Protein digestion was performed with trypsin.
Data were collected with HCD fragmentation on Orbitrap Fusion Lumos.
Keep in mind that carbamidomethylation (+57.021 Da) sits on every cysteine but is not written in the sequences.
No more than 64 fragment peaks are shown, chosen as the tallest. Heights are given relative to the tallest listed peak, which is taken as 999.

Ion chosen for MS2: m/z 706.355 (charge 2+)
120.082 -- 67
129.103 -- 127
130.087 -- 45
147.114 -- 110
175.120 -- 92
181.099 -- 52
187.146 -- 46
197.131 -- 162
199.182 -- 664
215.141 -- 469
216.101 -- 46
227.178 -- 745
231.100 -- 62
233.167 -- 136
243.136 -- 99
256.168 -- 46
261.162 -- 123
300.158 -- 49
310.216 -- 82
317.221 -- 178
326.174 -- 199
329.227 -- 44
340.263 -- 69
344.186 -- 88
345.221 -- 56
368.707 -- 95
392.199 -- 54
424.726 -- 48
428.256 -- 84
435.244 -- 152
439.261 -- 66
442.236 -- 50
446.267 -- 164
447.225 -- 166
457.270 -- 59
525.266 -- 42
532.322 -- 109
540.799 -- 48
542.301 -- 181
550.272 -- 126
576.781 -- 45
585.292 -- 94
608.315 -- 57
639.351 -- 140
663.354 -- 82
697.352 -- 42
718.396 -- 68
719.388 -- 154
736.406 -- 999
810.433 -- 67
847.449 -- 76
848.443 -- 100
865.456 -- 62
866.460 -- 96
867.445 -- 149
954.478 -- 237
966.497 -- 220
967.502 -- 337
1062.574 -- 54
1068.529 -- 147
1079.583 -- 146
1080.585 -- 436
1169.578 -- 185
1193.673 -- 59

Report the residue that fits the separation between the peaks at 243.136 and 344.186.
Observed 101.050, residue mass 101.048, matched to threonine (T).

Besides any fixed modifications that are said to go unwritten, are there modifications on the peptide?
Modifications to report: none.

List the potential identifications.
EITNSGFLDCKK, 0.99

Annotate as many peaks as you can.
immonium F = 120.082; y1-H2O = 129.103; y1-NH3 = 130.087; y1 = 147.114; a2 = 215.141; b2 = 243.136; b3-H2O = 326.174; b3 = 344.186; y3 = 435.244; y4 = 550.272; y10-NH3 2+ = 576.781; y10 2+ = 585.292; y5 = 663.354; parent-H2O 2+ = 697.352; y6 = 810.433; y7 = 867.445; y8 = 954.478; y9 = 1068.529; y10 = 1169.578

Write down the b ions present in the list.
b2 and b3.

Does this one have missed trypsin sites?
1, after K11.

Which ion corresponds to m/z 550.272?
m/z 550.272 is due to y4, that is, the last 4 residues (DCKK), charge 1+.